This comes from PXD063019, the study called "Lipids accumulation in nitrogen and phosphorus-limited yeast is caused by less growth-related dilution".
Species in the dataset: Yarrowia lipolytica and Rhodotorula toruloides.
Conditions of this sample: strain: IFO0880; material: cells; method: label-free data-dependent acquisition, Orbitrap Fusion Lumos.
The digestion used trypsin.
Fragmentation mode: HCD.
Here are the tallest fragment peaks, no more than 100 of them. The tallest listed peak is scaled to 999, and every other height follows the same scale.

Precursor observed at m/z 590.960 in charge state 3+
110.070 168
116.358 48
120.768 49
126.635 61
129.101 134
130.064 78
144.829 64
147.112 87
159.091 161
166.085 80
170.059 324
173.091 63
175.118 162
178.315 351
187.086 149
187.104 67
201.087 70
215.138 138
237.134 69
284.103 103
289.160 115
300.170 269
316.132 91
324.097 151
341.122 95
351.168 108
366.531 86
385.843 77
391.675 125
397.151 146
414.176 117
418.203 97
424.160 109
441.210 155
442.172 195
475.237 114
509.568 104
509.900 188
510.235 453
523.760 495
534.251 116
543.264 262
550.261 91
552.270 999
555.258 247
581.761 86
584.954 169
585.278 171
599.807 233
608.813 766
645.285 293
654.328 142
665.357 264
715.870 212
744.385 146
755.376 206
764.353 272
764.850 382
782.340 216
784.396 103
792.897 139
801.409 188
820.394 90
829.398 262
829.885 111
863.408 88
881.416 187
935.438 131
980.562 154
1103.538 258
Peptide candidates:
1) WN(-17.03)GTIIGPGHTVHENR	75%
Neutral mass: 1769.858 Da
Peak annotations:
110.070,H immonium
159.091,W immonium
175.118,y1
215.138,internal-TI
237.134,internal-VH
284.103,b2
289.160,y2
324.097,b3-17
341.122,b3
414.176,a4
418.203,y3
424.160,b4-18
442.172,b4
475.237,y8(2+)
523.760,y9(2+)
543.264,y10-18(2+)
550.261,b11-18(2+)
552.270,y10(2+)
555.258,b5
584.954,prec-18(3+)
585.278,prec-17(3+)
599.807,b12-18(2+)
608.813,b12(2+)
654.328,y5
665.357,y12(2+)
715.870,y13(2+)
744.385,y14(2+)
755.376,y6
784.396,y15-17(2+)
792.897,y15(2+)
1103.538,y10